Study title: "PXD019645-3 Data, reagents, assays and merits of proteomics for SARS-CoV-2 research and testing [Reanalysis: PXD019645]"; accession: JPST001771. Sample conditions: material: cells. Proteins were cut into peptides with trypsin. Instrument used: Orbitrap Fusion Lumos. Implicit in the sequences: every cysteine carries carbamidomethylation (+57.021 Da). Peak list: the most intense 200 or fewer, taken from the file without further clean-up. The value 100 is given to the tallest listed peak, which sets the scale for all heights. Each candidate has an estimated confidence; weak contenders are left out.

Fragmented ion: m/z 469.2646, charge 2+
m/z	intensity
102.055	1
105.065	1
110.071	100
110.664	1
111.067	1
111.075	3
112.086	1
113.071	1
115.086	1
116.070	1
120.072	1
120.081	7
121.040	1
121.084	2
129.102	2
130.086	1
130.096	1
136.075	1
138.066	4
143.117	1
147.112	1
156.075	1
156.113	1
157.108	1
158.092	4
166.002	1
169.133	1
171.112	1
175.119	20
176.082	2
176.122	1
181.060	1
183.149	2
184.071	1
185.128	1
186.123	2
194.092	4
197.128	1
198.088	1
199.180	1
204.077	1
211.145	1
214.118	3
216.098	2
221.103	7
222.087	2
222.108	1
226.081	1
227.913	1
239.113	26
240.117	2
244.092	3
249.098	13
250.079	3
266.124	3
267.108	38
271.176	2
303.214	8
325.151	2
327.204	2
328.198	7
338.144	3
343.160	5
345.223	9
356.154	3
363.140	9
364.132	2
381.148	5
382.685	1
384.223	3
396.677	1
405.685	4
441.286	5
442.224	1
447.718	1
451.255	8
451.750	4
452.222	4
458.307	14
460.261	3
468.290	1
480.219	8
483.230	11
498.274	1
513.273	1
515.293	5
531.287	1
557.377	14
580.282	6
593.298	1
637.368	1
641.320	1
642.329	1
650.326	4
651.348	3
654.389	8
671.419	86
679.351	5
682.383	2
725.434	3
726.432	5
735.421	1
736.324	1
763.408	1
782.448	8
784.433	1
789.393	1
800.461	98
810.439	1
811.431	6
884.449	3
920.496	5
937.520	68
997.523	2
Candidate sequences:
- HENVIGIR | very strong
Modified residues: none; Calculated monoisotopic mass: 936.5141 Da; Precursor mass error: +0.6 ppm; Backbone bonds with an ion: 7 of 7; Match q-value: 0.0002; Measured neutral mass: 936.515 Da
Assignments:
m/z 102.055: immonium E
m/z 110.071: immonium H
m/z 111.075: immonium H M+1
m/z 112.086: immonium R-NH3
m/z 143.117: internal IG-CO
m/z 157.108: y1-H2O
m/z 158.092: y1-NH3
m/z 171.112: internal IG
m/z 175.119: y1
m/z 176.122: y1 M+1
m/z 186.123: internal NV-CO
m/z 214.118: internal NV
m/z 216.098: internal EN-CO
m/z 226.081: internal EN-H2O
m/z 239.113: a2
m/z 240.117: a2 M+1
m/z 244.092: internal EN
m/z 249.098: b2-H2O
m/z 267.108: b2
m/z 271.176: y2-NH3
m/z 325.151: internal ENV-H2O
m/z 327.204: internal NVI
m/z 328.198: y3-NH3
m/z 343.160: internal ENV
m/z 345.223: y3
m/z 363.140: b3-H2O
m/z 381.148: b3
m/z 384.223: internal NVIG
m/z 452.222: a4
m/z 458.307: y4
m/z 460.261: precursor-H2O++
m/z 480.219: b4
m/z 557.377: y5
m/z 593.298: b5
m/z 650.326: b6
m/z 654.389: y6-NH3
m/z 671.419: y6
m/z 763.408: b7
m/z 782.448: y7-H2O
m/z 800.461: y7
m/z 937.520: precursor